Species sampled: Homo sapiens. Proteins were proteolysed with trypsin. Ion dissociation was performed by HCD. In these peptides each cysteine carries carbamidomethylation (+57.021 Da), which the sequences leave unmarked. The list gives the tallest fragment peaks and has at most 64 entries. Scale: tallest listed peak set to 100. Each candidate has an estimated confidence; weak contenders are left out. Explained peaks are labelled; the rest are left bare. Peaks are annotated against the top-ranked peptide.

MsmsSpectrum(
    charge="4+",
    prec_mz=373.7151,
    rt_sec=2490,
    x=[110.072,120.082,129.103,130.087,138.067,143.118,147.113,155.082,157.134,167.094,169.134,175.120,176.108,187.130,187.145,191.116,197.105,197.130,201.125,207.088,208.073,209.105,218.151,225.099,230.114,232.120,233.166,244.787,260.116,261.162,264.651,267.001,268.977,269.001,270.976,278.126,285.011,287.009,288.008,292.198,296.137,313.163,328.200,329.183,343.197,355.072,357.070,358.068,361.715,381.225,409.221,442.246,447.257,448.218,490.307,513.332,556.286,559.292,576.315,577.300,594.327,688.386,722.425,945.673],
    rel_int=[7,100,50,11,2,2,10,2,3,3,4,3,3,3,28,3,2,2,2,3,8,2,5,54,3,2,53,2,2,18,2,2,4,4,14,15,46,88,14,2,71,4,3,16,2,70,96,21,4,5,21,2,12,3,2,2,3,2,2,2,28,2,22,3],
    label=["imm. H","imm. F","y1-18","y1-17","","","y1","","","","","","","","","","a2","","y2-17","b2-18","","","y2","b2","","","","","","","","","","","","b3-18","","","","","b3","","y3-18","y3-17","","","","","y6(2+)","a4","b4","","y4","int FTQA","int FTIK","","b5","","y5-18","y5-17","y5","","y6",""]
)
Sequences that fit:
1. SHAIFTIKFTQAK [0.99]
Modifications: none
Theoretical neutral mass: 1490.8245 Da
Bonds covered: 9 of 12
Measured neutral mass: 1490.831 Da
Residues the ladder does not order: S1-H2, T6-I7, T10-Q11